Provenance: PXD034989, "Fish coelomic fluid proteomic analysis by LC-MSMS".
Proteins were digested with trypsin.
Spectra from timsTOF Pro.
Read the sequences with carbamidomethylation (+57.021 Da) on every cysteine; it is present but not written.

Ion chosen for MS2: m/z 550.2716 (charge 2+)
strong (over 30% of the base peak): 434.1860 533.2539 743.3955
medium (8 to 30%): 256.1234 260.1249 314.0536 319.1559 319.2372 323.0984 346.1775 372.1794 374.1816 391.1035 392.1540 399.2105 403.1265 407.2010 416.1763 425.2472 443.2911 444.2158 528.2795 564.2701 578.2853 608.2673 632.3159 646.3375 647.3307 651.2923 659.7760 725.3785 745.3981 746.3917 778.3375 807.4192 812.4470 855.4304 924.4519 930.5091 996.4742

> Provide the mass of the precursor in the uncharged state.
Taking the proton mass 1.00728 off the m/z and then multiplying by 2 gives 1098.529 Da.

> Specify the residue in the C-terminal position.
Residue: lysine (K).

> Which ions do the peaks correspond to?
319.1559 y3 +DGK, 434.1860 y4 +D, 533.2539 y5 +V, 646.3375 y6 +L, 743.3955 y7 +P, 416.1763 y4-H2O, 725.3785 y7-H2O

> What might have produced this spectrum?
1. NNQPLVDDGK | confident, 99%

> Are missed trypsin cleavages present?
No.

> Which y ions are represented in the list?
y3, y4, y5, y6 and y7.

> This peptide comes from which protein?
CD166 antigen homolog A-like isoform X1 (LOC113054364, A0A6P6KTT6, Carassius auratus), residues 170 to 179; it is shared, with other genes numbering 24.

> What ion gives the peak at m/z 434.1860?
Ion: y4. m/z: 434.1860. Corresponds to the last 4 residues (DDGK), charge 1+.